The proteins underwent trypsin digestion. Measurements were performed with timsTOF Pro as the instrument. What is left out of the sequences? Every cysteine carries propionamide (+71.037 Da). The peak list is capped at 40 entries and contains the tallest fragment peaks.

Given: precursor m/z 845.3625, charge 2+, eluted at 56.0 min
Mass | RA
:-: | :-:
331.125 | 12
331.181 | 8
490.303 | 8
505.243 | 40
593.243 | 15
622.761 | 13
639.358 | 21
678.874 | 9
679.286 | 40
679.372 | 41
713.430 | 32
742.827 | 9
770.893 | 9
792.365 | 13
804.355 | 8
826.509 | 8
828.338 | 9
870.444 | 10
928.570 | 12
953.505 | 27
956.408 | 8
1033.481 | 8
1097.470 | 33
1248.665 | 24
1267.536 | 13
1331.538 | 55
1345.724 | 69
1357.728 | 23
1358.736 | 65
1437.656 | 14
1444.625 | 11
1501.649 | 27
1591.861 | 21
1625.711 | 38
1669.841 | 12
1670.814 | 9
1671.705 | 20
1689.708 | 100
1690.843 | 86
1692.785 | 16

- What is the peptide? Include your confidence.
  GMGLSM[Oxidation]GTM[Oxidation]ICGWDK 0.99

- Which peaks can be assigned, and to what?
  505.243 is y4, 679.286 is y5 +C, 792.365 is y6 +I, 1097.470 is y9 +GTM[Oxidation], 622.761 is y10 2+ +M[Oxidation], 1331.538 is y11 +S, 1444.625 is y12 +L, 1501.649 is y13 +G, 593.243 is b6, 1033.481 is y9-CH4SO, 1267.536 is y11-CH4SO, 1437.656 is y13-CH4SO, 742.827 is y13-NH3 2+, 1689.708 is precursor